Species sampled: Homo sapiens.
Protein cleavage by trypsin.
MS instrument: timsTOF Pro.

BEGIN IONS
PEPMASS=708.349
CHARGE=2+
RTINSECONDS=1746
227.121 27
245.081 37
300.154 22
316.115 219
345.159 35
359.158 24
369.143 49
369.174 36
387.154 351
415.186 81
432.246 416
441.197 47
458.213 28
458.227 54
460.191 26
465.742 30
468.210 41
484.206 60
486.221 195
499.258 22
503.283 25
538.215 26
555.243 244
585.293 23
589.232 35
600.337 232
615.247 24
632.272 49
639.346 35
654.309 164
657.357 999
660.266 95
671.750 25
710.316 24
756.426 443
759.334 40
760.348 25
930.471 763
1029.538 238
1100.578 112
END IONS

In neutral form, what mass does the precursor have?
The expression (m/z − 1.00728) × 2 evaluates to 1414.683 Da.

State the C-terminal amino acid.
Lysine (K)

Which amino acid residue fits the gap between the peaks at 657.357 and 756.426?
Subtraction gives 99.069, which matches the residue mass of valine (V) (99.068).

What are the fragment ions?
432.246 y4, 503.283 y5, 600.337 y6, 657.357 y7, 756.426 y8, 930.471 y9, 465.742 y9^2+, 1029.538 y10, 1100.578 y11, 316.115 b3, 387.154 b4, 486.221 b5, 660.266 b6, 759.334 b7, 639.346 y7-18, 369.143 b4-18, 468.210 b5-18, 359.158 a4, 458.227 a5, 632.272 a6, 300.154 EAV internal, 345.159 AVC[Propionamide] internal, 415.186 DEAV internal

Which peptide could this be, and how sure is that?
ADEAVC[Propionamide]VGPAPTSK [almost certain, 99%]

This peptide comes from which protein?
Propionyl-CoA carboxylase alpha chain, mitochondrial (PCCA, P05165), residues 106 to 119.

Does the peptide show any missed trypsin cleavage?
The peptide contains none.

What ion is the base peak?
At m/z 657.357: y7, corresponding to the last 7 residues (GPAPTSK), charge 1+.

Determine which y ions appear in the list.
y4, y5, y6, y7, y8, y9, y10 and y11.